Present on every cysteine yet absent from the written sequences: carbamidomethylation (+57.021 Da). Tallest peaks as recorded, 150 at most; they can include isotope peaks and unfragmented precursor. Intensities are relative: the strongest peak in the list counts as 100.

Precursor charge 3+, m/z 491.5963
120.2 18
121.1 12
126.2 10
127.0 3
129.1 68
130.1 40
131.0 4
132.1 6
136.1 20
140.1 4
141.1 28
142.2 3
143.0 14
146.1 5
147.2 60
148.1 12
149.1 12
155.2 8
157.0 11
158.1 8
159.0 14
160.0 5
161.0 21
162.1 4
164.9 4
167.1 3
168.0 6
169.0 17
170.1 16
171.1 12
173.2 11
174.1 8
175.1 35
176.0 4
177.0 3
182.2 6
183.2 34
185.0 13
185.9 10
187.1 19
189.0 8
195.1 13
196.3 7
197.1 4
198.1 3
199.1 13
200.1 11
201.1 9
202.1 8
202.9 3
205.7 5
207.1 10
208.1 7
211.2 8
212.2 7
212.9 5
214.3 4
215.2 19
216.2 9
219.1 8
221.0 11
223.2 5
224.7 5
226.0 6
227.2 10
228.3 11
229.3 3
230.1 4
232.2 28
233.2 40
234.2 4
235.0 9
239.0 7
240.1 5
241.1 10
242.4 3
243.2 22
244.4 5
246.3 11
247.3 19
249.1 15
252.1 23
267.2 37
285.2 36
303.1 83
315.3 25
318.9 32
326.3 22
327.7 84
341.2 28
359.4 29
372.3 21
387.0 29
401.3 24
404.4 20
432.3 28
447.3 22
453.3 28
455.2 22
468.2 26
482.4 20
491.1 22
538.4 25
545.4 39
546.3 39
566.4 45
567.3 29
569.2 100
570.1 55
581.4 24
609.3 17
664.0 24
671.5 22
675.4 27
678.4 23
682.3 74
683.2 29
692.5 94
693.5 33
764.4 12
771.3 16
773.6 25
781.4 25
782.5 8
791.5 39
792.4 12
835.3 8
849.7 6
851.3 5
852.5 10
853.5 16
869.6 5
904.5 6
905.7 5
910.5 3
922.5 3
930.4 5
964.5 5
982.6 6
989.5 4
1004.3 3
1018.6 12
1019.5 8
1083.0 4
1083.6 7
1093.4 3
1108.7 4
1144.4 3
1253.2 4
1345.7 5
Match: TSEHNIVFLEGVK
ID confidence: very strong
Modified residues: none | Share of listed intensity explained: 35% | Backbone bonds with an ion: 10 of 12 | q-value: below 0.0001
Ion assignments:
b5 569.2
y6 692.5
y3 303.1
b6 682.3
y1-H2O 129.1
y1 147.2
y7 791.5
y5 545.4
y3-H2O or b5++ 285.2
y6 isotope 693.5
b6 isotope 683.2
y4 432.3
y8++ 453.3
y6-NH3 675.4
b7 781.4
b12++ 664.0
b4 455.2
immonium F 120.2
y9 1018.6
y7 isotope 792.4
y2 246.3
b4++ or y2-H2O 228.3
b7 isotope 782.5
b2 189.0
y9 isotope 1019.5
y8 904.5
b8-H2O 910.5

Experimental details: Material from Mycolicibacterium smegmatis was analysed. Experimental condition: material: whole cells; medium: Middlebrook 7H9; time: mid-exponential phase (OD600 0.8); genotype: nagA deletion mutant. The enzyme used for digestion was trypsin. For these measurements the instrument was Orbitrap Fusion. Fragment masses are of low resolution, good to about 0.5 m/z.